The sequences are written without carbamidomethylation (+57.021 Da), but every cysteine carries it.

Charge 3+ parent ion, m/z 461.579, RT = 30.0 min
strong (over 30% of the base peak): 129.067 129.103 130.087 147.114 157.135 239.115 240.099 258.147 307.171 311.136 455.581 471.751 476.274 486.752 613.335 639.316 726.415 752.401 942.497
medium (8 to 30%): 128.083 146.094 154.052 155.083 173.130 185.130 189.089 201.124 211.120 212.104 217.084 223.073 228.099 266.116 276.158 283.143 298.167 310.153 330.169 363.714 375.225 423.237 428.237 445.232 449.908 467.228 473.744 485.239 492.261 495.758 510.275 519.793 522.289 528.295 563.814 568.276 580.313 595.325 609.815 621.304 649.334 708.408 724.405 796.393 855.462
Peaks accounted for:
- b2-NH3, 240.099
- y8(2+), 471.751
- internal AL-CO, 157.135
- y5, 613.335
- y1, 147.114
- y1-H2O, 129.103
- y1-NH3, 130.087
- y8, 942.497
- y4, 476.274
- y6, 726.415
- y5(2+), 307.171
- b2-H2O, 239.115
- precursor-H2O(3+), 455.581
- b3-NH3, 311.136
- b6-H2O, 639.316
- b7-H2O, 752.401
- y2-H2O, 258.147
- y9(2+), 528.295
- b9-H2O(2+), 495.758
- y6(2+), 363.714
- internal SE, 217.084
- b8-H2O(2+), 445.232
- internal SELH, 467.228
- internal AL, 185.130
- internal SE-CO, 189.089
- internal LS-CO, 173.130
- y7, 855.462
- y2, 276.158
- y3, 375.225
- b3-H2O, 310.153
- b11-H2O(2+), 609.815
- y5-H2O, 595.325
- internal LS, 201.124
- y10(2+), 563.814
- b4-H2O, 423.237
- internal LSE, 330.169
- b5-H2O, 510.275
- y7(2+), 428.237
- y6-H2O, 708.408
- y5-H2O(2+), 298.167
Match: QQALSELHTVEK
Match confidence: almost certain, 99%
Mods: none; Chemical formula: C59H99N17O21; Monoisotopic mass: 1381.7201 Da; Explained intensity: 76%; Observed mass: 1381.715 Da

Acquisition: Digestion protease: trypsin. MS instrument: Orbitrap Exploris 480 | fragmentation: HCD.